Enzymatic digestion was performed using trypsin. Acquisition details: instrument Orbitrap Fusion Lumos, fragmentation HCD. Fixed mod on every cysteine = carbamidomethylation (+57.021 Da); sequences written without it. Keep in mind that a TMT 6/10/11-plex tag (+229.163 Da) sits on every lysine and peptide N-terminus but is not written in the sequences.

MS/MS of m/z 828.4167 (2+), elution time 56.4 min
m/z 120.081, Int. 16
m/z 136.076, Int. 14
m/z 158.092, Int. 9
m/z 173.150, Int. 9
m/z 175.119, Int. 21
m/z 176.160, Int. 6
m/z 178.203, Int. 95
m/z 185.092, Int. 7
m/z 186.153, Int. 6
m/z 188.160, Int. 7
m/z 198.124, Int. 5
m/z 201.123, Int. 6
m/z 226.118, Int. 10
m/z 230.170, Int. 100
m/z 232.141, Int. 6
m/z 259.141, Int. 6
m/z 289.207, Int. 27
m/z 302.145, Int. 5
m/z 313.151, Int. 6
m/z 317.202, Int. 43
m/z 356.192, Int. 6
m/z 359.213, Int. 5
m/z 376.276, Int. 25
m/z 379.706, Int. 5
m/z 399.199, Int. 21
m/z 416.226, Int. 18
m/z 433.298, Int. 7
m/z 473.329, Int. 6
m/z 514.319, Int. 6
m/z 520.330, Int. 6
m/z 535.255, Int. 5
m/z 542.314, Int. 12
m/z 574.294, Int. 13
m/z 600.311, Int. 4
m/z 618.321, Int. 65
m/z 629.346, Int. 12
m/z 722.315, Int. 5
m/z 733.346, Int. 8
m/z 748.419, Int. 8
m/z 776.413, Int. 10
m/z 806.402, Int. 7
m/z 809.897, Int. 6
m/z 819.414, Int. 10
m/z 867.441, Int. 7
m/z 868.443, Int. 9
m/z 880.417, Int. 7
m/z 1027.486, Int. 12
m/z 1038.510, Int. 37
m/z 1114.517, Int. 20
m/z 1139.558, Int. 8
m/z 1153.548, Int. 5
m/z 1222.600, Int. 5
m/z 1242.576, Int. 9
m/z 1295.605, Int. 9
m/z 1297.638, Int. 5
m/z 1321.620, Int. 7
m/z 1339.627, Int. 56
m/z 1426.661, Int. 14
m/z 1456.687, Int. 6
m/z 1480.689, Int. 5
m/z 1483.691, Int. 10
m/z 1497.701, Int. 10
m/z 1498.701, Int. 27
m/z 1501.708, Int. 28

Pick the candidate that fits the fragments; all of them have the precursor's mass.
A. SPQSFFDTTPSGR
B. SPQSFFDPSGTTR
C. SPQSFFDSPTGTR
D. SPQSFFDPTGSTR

Selected: A, SPQSFFDTTPSGR.

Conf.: near certain
Fragment ions:
| m/z | ion |
|---|---|
| 120.081 | imm(F) |
| 158.092 | y1-NH3 |
| 175.119 | y1 |
| 185.092 | internal PS |
| 198.124 | internal PQ-CO |
| 226.118 | internal PQ |
| 230.170 | cleaved tag |
| 232.141 | y2 |
| 289.207 | a1 |
| 302.145 | y3-NH3 |
| 313.151 | internal PQS |
| 317.202 | b1 |
| 399.199 | y4-NH3 |
| 416.226 | y4 |
| 514.319 | a3 |
| 542.314 | b3 |
| 600.311 | y6-H2O |
| 618.321 | y6 |
| 629.346 | b4 |
| 722.315 | internal PQSFFD |
| 733.346 | y7 |
| 748.419 | a5 |
| 776.413 | b5 |
| 819.414 | p-H2O++ |
| 880.417 | y8 |
| 1027.486 | y9 |
| 1038.510 | b7 |
| 1114.517 | y10 |
| 1139.558 | b8 |
| 1222.600 | b9-H2O |
| 1242.576 | y11 |
| 1321.620 | y12-H2O |
| 1339.627 | y12 |